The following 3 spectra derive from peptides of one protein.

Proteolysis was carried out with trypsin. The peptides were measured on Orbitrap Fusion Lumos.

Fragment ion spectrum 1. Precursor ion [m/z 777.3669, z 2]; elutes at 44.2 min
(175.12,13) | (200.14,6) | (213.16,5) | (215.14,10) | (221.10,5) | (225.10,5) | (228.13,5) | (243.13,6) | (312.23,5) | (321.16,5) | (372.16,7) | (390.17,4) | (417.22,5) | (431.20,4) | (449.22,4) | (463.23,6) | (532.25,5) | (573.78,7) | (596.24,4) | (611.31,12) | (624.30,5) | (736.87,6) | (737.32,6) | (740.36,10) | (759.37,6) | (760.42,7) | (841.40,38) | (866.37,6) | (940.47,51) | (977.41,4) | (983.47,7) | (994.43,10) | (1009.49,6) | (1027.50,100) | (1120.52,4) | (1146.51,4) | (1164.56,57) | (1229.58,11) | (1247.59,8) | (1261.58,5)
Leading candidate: EIM[Oxidation]HSVTEAYTTR
Match confidence: 99%
Also possible: none
What each peak is:
* 175.12 = y1
* 611.31 = y5
* 740.36 = y6
* 841.40 = y7
* 940.47 = y8
* 1027.50 = y9
* 1164.56 = y10
* 243.13 = b2
* 390.17 = b3
* 1009.49 = y9-H2O
* 573.78 = y10-H2O²⁺
* 1247.59 = y11-CH4SO
* 372.16 = b3-H2O
* 463.23 = b4-CH4SO
* 596.24 = b5-H2O
* 215.14 = a2
* 225.10 = int. HS

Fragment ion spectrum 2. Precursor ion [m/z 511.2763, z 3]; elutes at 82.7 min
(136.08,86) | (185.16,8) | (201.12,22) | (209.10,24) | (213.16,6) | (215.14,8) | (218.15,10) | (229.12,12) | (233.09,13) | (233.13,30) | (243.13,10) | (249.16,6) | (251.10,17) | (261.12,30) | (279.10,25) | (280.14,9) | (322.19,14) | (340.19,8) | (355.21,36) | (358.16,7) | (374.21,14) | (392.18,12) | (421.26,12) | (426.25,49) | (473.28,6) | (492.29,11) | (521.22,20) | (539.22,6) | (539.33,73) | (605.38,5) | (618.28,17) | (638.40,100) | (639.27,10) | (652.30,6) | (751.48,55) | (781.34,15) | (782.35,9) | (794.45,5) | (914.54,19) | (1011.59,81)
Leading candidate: YDLEPYIVIAHAK
Match confidence: 99%
Also possible: none
What each peak is:
* 218.15 = y2
* 355.21 = y3
* 426.25 = y4
* 539.33 = y5
* 638.40 = y6
* 751.48 = y7
* 914.54 = y8
* 1011.59 = y9
* 279.10 = b2
* 392.18 = b3
* 521.22 = b4
* 618.28 = b5
* 781.34 = b6
* 201.12 = y2-NH3
* 251.10 = a2
* 185.16 = int. IV-CO
* 209.10 = int. AH
* 213.16 = int. IV
* 215.14 = int. LE-CO
* 229.12 = int. DL
* 233.13 = int. PY-CO
* 243.13 = int. LE
* 261.12 = int. PY
* 280.14 = int. AHA
* 322.19 = int. IAH
* 340.19 = int. LEP
* 358.16 = int. DLE
* 374.21 = int. PYI
* 421.26 = int. VIAH
* 473.28 = int. PYIV
* 136.08 = imm(Y)

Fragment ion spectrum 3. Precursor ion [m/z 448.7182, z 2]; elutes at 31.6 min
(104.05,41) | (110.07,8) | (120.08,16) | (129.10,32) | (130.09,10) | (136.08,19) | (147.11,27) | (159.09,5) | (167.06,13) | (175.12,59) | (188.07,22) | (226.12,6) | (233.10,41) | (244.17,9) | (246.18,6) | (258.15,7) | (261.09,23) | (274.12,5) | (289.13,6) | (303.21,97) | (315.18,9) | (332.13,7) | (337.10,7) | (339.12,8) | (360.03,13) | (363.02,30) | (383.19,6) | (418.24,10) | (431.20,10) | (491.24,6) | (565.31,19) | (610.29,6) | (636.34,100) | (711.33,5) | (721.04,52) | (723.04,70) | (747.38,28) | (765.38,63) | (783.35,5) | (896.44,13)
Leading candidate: MEAFDKR
Match confidence: 99%
Also possible: none
What each peak is:
* 175.12 = y1
* 303.21 = y2
* 418.24 = y3
* 565.31 = y4
* 636.34 = y5
* 765.38 = y6
* 383.19 = y6²⁺
* 261.09 = b2
* 332.13 = b3
* 747.38 = y6-H2O
* 233.10 = a2
* 104.05 = imm(M)
* 120.08 = imm(F)

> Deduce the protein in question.
Fibrous sheath-interacting protein 2 (g.27574, A0A1B6EJS3, Cuerna arida).

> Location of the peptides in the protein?
MEAFDKR (236-242), EIMHSVTEAYTTR (364-376), YDLEPYIVIAHAK (405-417).

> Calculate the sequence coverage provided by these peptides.
covered=33; length=675 residues; coverage=5%